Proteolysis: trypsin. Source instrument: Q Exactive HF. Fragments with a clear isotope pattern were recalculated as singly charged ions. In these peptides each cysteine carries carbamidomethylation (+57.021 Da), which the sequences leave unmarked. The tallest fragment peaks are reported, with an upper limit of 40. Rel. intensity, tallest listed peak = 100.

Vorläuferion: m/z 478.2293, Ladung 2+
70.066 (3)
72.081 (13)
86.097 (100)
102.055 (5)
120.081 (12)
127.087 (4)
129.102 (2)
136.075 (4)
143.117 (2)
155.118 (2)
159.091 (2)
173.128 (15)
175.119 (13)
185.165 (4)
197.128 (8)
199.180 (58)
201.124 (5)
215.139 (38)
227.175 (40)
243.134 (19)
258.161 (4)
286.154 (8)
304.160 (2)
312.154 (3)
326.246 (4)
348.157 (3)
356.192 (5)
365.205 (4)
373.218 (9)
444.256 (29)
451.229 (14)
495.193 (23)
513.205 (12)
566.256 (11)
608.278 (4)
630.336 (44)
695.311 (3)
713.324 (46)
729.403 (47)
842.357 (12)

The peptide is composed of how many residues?
A total of 7 residues.

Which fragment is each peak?
86.097 is L/I immonium; 102.055 is E immonium; 120.081 is F immonium; 175.119 is y1+; 215.139 is a2+; 243.134 is b2+; 304.160 is y2+; 348.157 is y5-H2O++; 451.229 is y3+; 566.256 is y4+; 695.311 is y5-H2O+; 713.324 is y5+

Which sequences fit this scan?
LEFDFER
Confidence: high, 99%
Could also be: nothing close

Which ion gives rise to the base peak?
The peak at m/z 86.097 belongs to L/I immonium, i.e. the immonium ion of leucine or isoleucine.

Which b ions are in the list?
b2.

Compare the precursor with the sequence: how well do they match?
We calculate m/z 478.2296, so the error is -0.7 ppm.